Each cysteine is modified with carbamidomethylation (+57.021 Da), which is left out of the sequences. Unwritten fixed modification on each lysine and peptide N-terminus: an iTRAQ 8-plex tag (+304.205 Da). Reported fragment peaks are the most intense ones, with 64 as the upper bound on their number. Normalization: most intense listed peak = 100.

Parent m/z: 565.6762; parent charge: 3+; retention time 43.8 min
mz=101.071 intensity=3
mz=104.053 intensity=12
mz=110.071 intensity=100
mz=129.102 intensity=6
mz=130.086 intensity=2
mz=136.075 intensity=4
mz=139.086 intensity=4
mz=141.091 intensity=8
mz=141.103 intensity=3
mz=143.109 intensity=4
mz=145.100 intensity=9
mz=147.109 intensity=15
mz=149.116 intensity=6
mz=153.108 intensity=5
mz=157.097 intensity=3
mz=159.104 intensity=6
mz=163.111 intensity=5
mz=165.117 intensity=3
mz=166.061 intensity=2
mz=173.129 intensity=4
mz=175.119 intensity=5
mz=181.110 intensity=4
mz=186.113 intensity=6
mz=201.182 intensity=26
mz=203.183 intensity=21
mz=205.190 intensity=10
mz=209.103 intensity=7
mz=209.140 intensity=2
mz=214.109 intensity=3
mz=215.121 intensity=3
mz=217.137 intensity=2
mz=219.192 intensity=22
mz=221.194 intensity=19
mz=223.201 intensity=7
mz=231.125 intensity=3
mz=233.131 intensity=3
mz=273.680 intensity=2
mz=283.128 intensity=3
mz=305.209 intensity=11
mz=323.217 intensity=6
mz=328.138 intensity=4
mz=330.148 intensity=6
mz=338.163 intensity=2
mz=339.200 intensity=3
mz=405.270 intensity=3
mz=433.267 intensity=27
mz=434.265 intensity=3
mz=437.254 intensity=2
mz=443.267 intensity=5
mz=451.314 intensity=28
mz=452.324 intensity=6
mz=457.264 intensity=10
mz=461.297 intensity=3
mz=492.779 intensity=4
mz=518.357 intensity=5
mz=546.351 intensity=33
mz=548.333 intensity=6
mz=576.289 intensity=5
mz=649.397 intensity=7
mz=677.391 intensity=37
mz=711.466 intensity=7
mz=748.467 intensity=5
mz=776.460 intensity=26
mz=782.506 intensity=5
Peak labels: 451.31 y1 | 711.47 y3 | 782.51 y4 | 433.27 b1 | 546.35 b2 | 677.39 b3 | 776.46 b4 | 457.26 b5(2+) | 492.78 b6(2+) | 405.27 a1 | 518.36 a2 | 649.40 a3 | 748.47 a4 | 209.10 HA internal | 101.07 imm(Q) | 104.05 imm(M) | 110.07 imm(H) | 305.21 cleaved tag
Peptide call: QLMVHAFIK 99%
Mods: only the fixed ones | Monoisotopic mass: 1694.0163 Da | Matched intensity: 54% | Measured neutral mass: 1694.007 Da | Order not fixed by the main ion series: F7-I8

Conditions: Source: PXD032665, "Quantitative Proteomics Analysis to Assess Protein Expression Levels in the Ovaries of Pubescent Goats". Species sampled: Capra hircus. The sample: strain: Anhui white goat; material: ovary; itraq mix: prepubertal and pubertal ovaries. Proteolytic enzyme: trypsin. Mass spectrometer used: Q Exactive HF.